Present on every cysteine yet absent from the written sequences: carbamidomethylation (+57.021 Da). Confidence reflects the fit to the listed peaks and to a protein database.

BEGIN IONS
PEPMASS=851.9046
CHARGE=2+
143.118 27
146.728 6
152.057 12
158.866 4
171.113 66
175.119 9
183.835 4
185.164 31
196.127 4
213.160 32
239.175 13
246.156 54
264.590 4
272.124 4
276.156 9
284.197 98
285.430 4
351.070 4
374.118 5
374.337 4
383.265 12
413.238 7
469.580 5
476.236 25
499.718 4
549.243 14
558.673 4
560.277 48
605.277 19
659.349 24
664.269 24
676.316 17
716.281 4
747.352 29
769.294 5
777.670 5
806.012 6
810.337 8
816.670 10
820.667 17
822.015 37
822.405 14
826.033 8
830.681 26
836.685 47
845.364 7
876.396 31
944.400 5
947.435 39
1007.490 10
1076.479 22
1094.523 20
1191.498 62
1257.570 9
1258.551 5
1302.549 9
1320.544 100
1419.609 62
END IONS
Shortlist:
* AVIVEDEAEAAEAEEK: near certain
Modified residues: none | Elemental formula: C71H115N17O31 | Calculated mass: 1701.7945 Da | Share of listed intensity explained: 58% | Bonds covered: 12 of 15 | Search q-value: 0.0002 | Source protein: RNA helicase (ddx-27, Q95XM9) | Residues: 80-95 | Species: Caenorhabditis elegans | Observed mass: 1701.795 Da
Peak annotations: {"y2": 276.16, "y4": 476.24, "y5": 605.28, "y6": 676.32, "y7": 747.35, "y8": 876.40, "y9": 947.44, "y10": 1076.48, "y11": 1191.50, "y12": 1320.54, "y13": 1419.61, "b2": 171.11, "b3": 284.20, "b4": 383.27, "a2": 143.12, "int. VI-CO": 185.16, "int. VI": 213.16, "int. AEA": 272.12, "int. EDE": 374.12}

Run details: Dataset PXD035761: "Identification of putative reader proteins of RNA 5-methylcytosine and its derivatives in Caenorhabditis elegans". The sample comes from Caenorhabditis elegans. Recorded for this sample: material: whole worm lysate, RNA bait pulldown; time: gravid adult; medium: NGM plates with E. coli HB101. The protease used was trypsin. Mass spectrometer used: Q Exactive. Where isotope peaks gave a fragment's charge, it was converted to its singly charged m/z.